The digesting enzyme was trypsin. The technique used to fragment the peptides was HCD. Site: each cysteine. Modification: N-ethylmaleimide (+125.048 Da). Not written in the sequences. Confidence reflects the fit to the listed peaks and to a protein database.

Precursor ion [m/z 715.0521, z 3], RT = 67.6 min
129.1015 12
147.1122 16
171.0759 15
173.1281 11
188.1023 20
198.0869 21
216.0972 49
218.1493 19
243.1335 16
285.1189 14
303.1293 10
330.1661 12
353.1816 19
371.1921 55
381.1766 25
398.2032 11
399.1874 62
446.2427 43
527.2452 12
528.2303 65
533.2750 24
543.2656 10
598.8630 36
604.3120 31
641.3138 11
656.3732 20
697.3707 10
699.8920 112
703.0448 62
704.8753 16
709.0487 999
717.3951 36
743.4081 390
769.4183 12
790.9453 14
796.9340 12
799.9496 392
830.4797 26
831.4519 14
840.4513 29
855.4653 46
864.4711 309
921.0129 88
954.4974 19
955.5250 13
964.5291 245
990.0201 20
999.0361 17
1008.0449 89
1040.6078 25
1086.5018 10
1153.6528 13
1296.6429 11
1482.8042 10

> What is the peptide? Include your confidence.
QSSLELSSDRPIILASPMAK (prob. 99%)

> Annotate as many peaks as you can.
y1-H2O at 129.1015, y1 at 147.1122, a2 at 188.1023, b2-H2O at 198.0869, b2 at 216.0972, y2 at 218.1493, internal-LE at 243.1335, b3-H2O at 285.1189, b3 at 303.1293, internal-SLE at 330.1661, b4-H2O at 398.2032, b4-NH3 at 399.1874, y4 at 446.2427, b5-H2O at 527.2452, b5-NH3 at 528.2303, y5 at 533.2750, b10-H2O 2+ at 543.2656, y11 2+ at 598.8630, y6 at 604.3120, b6-NH3 at 641.3138, y12 2+ at 656.3732, y13 2+ at 699.8920, b13-H2O 2+ at 704.8753, parent-H2O 3+ at 709.0487, y7 at 717.3951, y14 2+ at 743.4081, y15-H2O 2+ at 790.9453, b15-H2O 2+ at 796.9340, y15 2+ at 799.9496, y8 at 830.4797, b16-H2O 2+ at 840.4513, y16-H2O 2+ at 855.4653, y16 2+ at 864.4711, y17 2+ at 921.0129, b18-H2O 2+ at 954.4974, y18-H2O 2+ at 955.5250, y18 2+ at 964.5291, b19-H2O 2+ at 990.0201, y19 2+ at 1008.0449, y10 at 1040.6078, b10-NH3 at 1086.5018, b12-NH3 at 1296.6429

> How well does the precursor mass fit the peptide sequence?
The mass error is -0.5 ppm, as the calculated m/z is 715.0524.

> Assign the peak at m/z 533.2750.
mz=533.2750; ion=y5; description=the last 5 residues (SPMAK), charge 1+

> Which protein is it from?
Acetyltransferase component of pyruvate dehydrogenase complex (RHTO0S_08e01816g, A0A061B0V2, Rhodotorula toruloides), residues 260 to 279; the same sequence is also encoded elsewhere (other genes: 2).